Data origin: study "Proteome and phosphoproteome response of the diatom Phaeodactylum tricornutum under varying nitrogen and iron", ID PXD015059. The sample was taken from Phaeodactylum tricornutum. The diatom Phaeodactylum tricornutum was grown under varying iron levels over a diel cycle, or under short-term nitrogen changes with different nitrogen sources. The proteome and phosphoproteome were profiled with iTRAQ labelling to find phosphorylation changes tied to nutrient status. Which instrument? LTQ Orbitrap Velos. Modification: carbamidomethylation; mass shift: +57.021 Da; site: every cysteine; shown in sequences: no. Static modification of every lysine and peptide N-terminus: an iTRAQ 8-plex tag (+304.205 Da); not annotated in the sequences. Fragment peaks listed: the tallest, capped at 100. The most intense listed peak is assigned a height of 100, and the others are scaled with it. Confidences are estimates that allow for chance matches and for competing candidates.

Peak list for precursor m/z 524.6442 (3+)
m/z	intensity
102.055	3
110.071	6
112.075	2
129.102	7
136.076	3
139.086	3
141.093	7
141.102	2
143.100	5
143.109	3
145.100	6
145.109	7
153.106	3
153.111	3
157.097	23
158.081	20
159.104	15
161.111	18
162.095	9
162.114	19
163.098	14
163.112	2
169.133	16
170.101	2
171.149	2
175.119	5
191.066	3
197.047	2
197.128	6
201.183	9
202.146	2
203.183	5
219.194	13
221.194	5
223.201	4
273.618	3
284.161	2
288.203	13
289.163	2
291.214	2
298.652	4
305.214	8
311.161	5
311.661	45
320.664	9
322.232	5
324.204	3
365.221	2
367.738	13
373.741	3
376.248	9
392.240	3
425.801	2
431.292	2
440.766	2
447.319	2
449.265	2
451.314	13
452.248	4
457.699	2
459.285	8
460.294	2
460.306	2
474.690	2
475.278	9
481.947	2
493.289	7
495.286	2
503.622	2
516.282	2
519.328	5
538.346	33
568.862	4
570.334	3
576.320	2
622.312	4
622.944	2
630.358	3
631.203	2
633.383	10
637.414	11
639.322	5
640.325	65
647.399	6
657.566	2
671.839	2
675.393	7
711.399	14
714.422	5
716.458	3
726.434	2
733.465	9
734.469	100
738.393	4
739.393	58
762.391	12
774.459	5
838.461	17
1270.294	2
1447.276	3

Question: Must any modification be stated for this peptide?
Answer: Yes, oxidation on M3.

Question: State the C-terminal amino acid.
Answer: Lysine, symbol K.

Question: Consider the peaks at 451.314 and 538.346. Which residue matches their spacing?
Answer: Subtraction gives 87.032, which matches the residue mass of serine (S) (87.032).

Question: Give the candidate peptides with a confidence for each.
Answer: STM[+15.9949]VVPVSK
Estimated probability: 0.99

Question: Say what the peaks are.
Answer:
- y1 +K, 451.31
- y2 +S, 538.35
- y3 +V, 637.41
- y4 +P, 734.47
- y4²⁺, 367.74
- b1 +S, 392.24
- b2 +T, 493.29
- b3 +M[+15.9949], 640.33
- b4 +V, 739.39
- b5 +V, 838.46
- y4-H2O, 716.46
- b2-H2O, 475.28
- b3-CH4SO, 576.32
- b3-H2O, 622.31
- b4-CH4SO, 675.39
- b5-CH4SO, 774.46
- a4, 711.40
- int. PVS, 284.16
- intact tag, 305.21